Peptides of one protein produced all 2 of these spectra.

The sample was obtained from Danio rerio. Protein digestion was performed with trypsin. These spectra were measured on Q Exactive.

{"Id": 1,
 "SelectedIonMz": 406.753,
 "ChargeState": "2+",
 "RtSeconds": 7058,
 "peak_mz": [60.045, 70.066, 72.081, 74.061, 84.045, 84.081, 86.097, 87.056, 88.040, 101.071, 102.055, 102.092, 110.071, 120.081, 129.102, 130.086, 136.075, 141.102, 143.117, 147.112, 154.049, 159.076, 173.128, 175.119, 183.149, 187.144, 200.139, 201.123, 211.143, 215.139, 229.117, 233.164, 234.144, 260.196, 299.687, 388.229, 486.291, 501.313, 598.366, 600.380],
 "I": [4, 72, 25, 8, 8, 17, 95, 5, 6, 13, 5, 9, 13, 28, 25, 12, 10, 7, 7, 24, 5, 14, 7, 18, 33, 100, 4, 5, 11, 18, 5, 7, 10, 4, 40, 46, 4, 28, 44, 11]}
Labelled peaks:
70.066 imm P
72.081 imm V
74.061 a1
86.097 imm L/I
175.119 y1
183.149 internal LP-CO
187.144 a2
211.143 internal LP
215.139 b2
299.687 y6++
388.229 y4
501.313 y5
598.366 y6
Candidates, best first:
#1 TLPLGGVR | 95%

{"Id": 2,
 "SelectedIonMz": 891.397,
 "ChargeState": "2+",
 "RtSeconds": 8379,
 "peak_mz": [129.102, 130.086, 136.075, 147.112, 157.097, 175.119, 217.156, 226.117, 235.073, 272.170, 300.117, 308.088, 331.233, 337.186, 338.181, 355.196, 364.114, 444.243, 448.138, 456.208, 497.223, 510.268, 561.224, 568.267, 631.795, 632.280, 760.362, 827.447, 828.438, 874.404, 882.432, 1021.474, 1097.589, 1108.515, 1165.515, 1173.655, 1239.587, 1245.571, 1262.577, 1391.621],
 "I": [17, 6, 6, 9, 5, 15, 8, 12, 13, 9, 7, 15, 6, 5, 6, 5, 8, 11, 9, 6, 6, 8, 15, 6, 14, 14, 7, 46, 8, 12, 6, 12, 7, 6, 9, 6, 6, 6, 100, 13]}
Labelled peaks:
129.102 a2
136.075 imm Y
157.097 b2
175.119 y1
226.117 b3-H2O
235.073 internal SM(ox)
338.181 y2
364.114 internal SM(ox)E
456.208 b5-CH4SO
510.268 y4
631.795 y11++
760.362 y6
874.404 y7
1021.474 y8
1108.515 y9
1165.515 y10
1262.577 y11
1391.621 y12
Candidates, best first:
#1 GVSM(ox)EPGSFNSYTAYR | 99%

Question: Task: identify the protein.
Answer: Collagen alpha-1(XII) chain (col12a1b, A0A8M6YUY1).